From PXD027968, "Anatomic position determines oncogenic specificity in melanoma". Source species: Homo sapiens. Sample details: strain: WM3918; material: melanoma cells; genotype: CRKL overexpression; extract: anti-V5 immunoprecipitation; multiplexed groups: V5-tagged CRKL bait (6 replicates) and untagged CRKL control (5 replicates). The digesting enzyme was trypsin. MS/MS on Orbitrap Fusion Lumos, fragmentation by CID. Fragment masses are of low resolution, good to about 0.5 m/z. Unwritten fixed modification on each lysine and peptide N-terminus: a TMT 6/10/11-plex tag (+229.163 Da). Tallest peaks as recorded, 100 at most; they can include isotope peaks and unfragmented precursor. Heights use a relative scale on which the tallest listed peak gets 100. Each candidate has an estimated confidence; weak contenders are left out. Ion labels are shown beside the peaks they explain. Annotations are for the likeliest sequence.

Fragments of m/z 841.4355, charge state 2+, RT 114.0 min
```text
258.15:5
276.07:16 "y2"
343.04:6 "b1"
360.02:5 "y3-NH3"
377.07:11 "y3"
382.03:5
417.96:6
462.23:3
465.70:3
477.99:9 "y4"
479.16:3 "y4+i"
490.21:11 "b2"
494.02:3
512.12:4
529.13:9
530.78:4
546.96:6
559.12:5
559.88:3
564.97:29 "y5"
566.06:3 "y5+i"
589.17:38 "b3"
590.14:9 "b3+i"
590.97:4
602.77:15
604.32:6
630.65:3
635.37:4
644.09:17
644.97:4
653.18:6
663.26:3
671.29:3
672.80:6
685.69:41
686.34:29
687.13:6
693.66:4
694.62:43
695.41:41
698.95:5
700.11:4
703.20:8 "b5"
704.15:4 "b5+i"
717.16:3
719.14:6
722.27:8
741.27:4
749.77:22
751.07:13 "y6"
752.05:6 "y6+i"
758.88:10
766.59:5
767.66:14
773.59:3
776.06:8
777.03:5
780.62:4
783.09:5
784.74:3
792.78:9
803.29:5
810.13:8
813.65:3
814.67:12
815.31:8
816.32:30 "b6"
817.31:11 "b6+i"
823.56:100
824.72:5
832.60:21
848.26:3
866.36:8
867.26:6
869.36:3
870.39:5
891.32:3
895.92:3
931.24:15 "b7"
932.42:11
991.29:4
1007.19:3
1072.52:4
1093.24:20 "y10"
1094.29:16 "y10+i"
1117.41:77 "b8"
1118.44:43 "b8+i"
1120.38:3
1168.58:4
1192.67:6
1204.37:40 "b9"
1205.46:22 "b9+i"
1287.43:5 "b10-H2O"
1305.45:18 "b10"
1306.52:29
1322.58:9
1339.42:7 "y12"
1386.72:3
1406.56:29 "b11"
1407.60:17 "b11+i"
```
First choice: LFVGGLDWSTTQE [secure]
Elemental formula: C74[13C]4H117N16[15N]O24; Monoisotopic mass: 1680.8562 Da; Protein: DAZ-associated protein 1 (DAZAP1, Q96EP5); Protein's organism: Homo sapiens; Measured neutral mass: 1680.856 Da; Specificity: one end was not made by the enzyme; Order not fixed by the main ion series: Q12-E13